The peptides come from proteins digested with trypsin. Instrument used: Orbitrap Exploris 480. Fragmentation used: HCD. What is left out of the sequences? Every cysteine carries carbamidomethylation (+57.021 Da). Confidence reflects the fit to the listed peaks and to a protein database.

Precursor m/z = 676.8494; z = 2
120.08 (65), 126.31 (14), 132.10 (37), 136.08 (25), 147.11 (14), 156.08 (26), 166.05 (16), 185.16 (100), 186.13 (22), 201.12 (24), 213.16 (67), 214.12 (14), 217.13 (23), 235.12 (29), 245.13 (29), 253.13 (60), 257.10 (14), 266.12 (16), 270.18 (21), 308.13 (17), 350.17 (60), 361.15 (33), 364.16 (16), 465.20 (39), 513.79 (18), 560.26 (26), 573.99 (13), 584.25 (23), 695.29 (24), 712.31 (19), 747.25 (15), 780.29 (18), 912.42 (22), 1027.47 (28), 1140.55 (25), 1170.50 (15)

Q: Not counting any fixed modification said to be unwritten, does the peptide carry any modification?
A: None to report.

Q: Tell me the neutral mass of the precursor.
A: Computed: 1351.684 Da. Method: (m/z − 1.00728) × 2.

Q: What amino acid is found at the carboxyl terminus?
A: H = histidine.

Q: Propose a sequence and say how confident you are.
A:
1. LVIDTVQAMEPH (0.99)

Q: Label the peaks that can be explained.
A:
156.08: y1
185.16: a2
201.12: internal-TV
213.16: b2
235.12: y2-H2O
253.13: y2
364.16: y3-H2O
584.25: y5
695.29: y6-NH3
712.31: y6
912.42: y8
1027.47: y9
1140.55: y10

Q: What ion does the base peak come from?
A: The identity of the m/z 185.16 peak is a2: the first 2 residues (LV), charge 1+, minus CO.